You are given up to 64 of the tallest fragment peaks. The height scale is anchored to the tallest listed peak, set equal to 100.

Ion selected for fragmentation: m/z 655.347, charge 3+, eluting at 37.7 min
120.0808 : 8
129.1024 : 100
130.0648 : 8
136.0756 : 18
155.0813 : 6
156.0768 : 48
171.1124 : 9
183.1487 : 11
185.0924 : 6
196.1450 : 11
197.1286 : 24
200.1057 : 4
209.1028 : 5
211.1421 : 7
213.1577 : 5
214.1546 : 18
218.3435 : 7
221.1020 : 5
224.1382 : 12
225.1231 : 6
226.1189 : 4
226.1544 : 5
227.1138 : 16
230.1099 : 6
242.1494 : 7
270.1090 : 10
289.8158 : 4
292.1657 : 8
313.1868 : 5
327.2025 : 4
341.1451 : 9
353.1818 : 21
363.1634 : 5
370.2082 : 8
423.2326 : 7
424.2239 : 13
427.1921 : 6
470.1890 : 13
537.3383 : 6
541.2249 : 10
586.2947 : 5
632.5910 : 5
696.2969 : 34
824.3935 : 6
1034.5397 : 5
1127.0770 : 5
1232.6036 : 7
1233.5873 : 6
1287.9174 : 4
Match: QLQAYKPTPIKPGDAEAH
Match probability: 99%
Modified residues: none
Monoisotopic mass: 1963.0163 Da
Bond coverage: 9 of 17
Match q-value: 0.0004
Order not shown by the fragments: Q1-L2, A4-K6, P7-T8, P9-I10, P12-D14, A15-E16
Interpreted peaks: y1 at 156.0768, y2 at 227.1138, y4 at 427.1921, y7 at 696.2969, y8 at 824.3935, y10 at 1034.5397, y12 at 1232.6036, b2 at 242.1494, b3 at 370.2082, y2-H2O at 209.1028, b2-H2O at 224.1382, b2-NH3 at 225.1231, b3-NH3 at 353.1818, b4-H2O at 423.2326, b4-NH3 at 424.2239, b5-H2O at 586.2947, a2 at 214.1546, PG internal at 155.0813, PI-CO internal at 183.1487, PI internal at 211.1421, KP internal at 226.1544, PGD internal at 270.1090, YK internal at 292.1657, LQA internal at 313.1868, KPT internal at 327.2025, PGDA internal at 341.1451, QAY internal at 363.1634, PGDAE internal at 470.1890, PTPIK internal at 537.3383, PGDAEA internal at 541.2249, Imm-Y at 136.0756

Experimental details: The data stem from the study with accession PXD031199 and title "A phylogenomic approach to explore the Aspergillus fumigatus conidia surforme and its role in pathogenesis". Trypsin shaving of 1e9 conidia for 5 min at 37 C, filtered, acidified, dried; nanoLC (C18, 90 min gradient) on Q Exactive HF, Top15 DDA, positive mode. Proteolysis was carried out with trypsin. Acquisition instrument: Q Exactive HF.